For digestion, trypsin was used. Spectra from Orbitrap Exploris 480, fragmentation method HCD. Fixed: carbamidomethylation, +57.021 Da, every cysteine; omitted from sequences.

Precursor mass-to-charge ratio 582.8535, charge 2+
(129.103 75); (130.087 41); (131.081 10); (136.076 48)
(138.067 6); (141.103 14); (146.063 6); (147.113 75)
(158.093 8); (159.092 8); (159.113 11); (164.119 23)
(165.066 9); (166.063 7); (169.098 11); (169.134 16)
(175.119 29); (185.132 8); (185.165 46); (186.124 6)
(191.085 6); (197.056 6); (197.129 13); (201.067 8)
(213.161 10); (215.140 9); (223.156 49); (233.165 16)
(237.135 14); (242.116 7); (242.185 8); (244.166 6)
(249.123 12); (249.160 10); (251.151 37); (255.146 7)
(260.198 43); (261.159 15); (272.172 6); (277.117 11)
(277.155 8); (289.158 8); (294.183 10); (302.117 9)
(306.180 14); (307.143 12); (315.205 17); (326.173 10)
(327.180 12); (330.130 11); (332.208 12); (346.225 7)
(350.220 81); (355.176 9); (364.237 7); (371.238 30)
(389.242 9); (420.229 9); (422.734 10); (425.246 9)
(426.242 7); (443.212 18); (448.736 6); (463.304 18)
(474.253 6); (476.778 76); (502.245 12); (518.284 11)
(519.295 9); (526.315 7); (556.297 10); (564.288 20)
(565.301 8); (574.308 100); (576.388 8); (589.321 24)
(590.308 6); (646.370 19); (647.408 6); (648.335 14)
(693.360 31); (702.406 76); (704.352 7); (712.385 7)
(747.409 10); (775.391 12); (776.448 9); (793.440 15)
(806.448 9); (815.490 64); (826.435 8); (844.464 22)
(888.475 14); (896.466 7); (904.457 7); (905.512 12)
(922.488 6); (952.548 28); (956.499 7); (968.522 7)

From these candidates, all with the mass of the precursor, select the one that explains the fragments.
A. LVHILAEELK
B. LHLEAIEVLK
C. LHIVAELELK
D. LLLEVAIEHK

Best fit: A
Count the b and y ions that match: 15 for A, 7 for B, 9 for C and 2 for D.

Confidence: confident, 99%
Peaks accounted for:
- 147.113: y1
- 260.198: y2
- 389.242: y3
- 518.284: y4
- 589.321: y5
- 702.406: y6
- 815.490: y7
- 952.548: y8
- 476.778: y8++
- 526.315: y9++
- 213.161: b2
- 350.220: b3
- 463.304: b4
- 576.388: b5
- 905.512: b8
- 129.103: y1-H2O
- 130.087: y1-NH3
- 242.185: y2-H2O
- 332.208: b3-H2O
- 185.165: a2
- 330.130: int(AEE)
- 364.237: int(HIL)
- 443.212: int(LAEE)
Looks chimeric with: MSTPVEVLCK, charge 2, m/z 582.30; its peaks: y2 307.143, y3 420.229, y4 519.295, y6 747.409, y7 844.464